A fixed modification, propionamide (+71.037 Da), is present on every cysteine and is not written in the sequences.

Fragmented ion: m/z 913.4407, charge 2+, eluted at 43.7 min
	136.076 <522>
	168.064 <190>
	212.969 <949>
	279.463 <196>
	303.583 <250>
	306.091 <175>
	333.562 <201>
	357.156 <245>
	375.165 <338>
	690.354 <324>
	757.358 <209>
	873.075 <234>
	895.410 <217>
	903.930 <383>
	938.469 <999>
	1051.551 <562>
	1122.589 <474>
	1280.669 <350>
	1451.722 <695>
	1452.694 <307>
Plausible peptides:
1) NPYGNGTAIFTTNGATAR, fairly high, 90%
Calculated mass: 1824.8755 Da | Error: -4.7 ppm | Cleavages seen: 6 of 17 | Precursor neutral mass: 1824.867 Da | Peptide ends: one end was not made by the enzyme
Fragment annotation: 136.08: Y immonium, 357.16: b3-H2O, 375.17: b3, 690.35: y7, 938.47: y9, 1051.55: y10, 1122.59: y11, 1280.67: y13, 1451.72: y15

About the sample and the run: Sample species: Bos taurus. Sample conditions: strain: German Holstein; material: kidney cortex and medulla; medium: total mixed ration, 15% crude protein. The peptides result from digestion with trypsin. Acquired on Q Exactive HF.